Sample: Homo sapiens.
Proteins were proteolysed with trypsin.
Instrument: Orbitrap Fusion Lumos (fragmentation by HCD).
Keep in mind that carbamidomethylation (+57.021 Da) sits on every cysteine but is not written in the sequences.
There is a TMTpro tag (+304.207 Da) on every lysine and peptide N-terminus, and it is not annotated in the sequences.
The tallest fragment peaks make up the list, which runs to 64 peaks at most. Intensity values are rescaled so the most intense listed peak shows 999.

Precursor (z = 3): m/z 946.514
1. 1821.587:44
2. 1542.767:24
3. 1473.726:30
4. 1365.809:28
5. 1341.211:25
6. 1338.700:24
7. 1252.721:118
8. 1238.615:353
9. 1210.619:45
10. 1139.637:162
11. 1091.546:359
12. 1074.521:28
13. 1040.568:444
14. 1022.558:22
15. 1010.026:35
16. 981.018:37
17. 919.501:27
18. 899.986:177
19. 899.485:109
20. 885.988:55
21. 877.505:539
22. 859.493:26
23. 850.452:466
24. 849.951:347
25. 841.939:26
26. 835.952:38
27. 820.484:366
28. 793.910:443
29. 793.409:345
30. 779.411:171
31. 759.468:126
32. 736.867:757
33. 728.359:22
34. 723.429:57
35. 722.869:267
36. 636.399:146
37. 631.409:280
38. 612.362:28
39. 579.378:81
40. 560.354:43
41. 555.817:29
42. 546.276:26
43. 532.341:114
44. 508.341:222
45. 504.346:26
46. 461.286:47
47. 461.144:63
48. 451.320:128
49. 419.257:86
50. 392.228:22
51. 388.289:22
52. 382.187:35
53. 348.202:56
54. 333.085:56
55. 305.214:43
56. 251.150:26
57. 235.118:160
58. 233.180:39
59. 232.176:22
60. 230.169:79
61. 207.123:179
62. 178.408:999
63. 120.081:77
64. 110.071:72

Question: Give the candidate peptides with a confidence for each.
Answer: NLVQCGDFPHLLVYGPSGAGK
ID confidence: 99%

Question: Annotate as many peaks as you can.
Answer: 736.87 is b10^2, 877.51 is y7, 850.45 is b12^2 M+1, 1040.57 is y8, 793.91 is b11^2 M+1, 820.48 is y6, 1091.55 is b7, 1238.62 is b8, 849.95 is b12^2, 793.41 is b11^2, 631.41 is b3, 508.34 is y2, 207.12 is internal PH-28, 899.99 is b13^2 M+1, 1139.64 is y9, 235.12 is internal PH, 636.40 is y4, 451.32 is y1, 759.47 is b4, 1252.72 is y10, 532.34 is b2, 899.49 is b13^2, 419.26 is b1, 579.38 is y3, 120.08 is F immonium, 110.07 is H immonium, 461.14 is internal QCGD, 723.43 is y5, 348.20 is internal PHL, 333.09 is internal CGD, 461.29 is internal PHLL, 1210.62 is a8, 560.35 is internal PHLLV, 305.21 is whole tag, 981.02 is b14^2, 382.19 is internal FPH, 1365.81 is y11, 1074.52 is b7-17, 919.50 is b5, 859.49 is y7-18, 504.35 is a2, 251.15 is internal HL, 1022.56 is y8-18, 728.36 is b10-17^2

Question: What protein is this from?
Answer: Replication factor C subunit 3 (RFC3, P40938), residues 28 to 48.

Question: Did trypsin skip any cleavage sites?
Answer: None.

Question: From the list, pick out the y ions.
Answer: y1, y2, y3, y4, y5, y6, y7, y8, y9, y10 and y11.

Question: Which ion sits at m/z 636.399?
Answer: mz=636.399; ion=y4; description=the last 4 residues (GAGK), charge 1+